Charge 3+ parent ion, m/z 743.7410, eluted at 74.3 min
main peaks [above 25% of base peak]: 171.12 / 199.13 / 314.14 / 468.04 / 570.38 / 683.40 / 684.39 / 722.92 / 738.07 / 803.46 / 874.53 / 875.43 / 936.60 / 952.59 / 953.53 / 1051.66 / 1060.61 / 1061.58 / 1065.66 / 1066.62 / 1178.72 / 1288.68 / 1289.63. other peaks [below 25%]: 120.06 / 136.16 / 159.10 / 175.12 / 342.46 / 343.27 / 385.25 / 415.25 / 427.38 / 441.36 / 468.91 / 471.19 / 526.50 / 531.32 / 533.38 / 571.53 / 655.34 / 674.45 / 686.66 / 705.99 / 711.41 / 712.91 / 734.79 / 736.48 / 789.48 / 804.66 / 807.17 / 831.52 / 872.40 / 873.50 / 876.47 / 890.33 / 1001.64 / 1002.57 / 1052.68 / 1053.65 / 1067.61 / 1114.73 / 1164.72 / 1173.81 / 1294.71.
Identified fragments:
  175.12 y1
  385.25 y3
  789.48 y6
  936.60 y7
  1065.66 y8
  533.38 y8++
  1178.72 y9
  1001.64 y17++
  471.19 b4
  570.38 b5
  683.40 b6
  342.46 b6++
  441.36 b8++
  952.59 b9
  1051.66 b10
  526.50 b10++
  1164.72 b11
  468.04 b9-H2O++
  738.07 p-H2O+++
  120.06 imm(F)
  571.53 b5 isotope
  684.39 b6 isotope
  953.53 b9 isotope
  1052.68 b10 isotope
Putative peptide: RADQVLPTAVLEFEM[Oxidation]KPLR 0.99
Modified residues: oxidation on M15
Chemical formula: C99H165N27O29S
Theoretical neutral mass: 2228.1987 Da
Precursor error: +1.1 ppm
Bond coverage: 12 of 18
From protein: B-box zinc finger domain-containing protein (TGME49_242320, A0A125YZK2)
Protein positions: 212-230
Taxon: Toxoplasma gondii
Neutral mass: 2228.201 Da
Order taken from the database: R1-A2, D3-Q4, P7-T8, E14-K16, P17-L18

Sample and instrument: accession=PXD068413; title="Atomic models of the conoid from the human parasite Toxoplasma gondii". The sample was prepared from Toxoplasma gondii. Isolated conoid preparation run on 12% Bis-Tris SDS-PAGE, lanes cut into three sections and pooled, in-gel trypsin digestion; 2 h gradient on C18 CSH nanocolumn, Orbitrap Eclipse OT-IT-HCD. The digest was prepared with trypsin. The instrument was Orbitrap Eclipse. MS2 resolution: low (0.5 m/z tolerance).